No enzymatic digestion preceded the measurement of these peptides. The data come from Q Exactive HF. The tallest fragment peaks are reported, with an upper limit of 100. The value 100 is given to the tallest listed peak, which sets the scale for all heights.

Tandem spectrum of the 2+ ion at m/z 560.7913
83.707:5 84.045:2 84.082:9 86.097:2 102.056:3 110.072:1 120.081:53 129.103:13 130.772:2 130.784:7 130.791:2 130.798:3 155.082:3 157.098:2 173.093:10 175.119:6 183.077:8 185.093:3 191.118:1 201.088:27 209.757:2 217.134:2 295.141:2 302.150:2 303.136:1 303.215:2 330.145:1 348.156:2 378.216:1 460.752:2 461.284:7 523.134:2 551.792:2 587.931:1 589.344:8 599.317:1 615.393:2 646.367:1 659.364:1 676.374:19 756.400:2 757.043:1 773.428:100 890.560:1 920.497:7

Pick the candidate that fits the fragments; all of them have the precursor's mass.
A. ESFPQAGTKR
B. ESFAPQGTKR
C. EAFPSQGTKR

C
Totals of matched b and y ions: 3 for A, 4 for B and 10 for C.

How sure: near certain
Ions assigned:
84.045,imm. E-H2O
84.082,imm. K-NH3
102.056,a1
120.081,imm. F
157.098,int. PS-CO
173.093,a2
175.119,y1
183.077,b2-H2O
185.093,int. PS
201.088,b2
303.215,y2
330.145,b3-H2O
348.156,b3
378.216,y7-H2O^2+
460.752,y8^2+
461.284,y4
551.792,parent-H2O^2+
589.344,y5
599.317,int. PSQGTK
676.374,y6
756.400,y7-NH3
773.428,y7
920.497,y8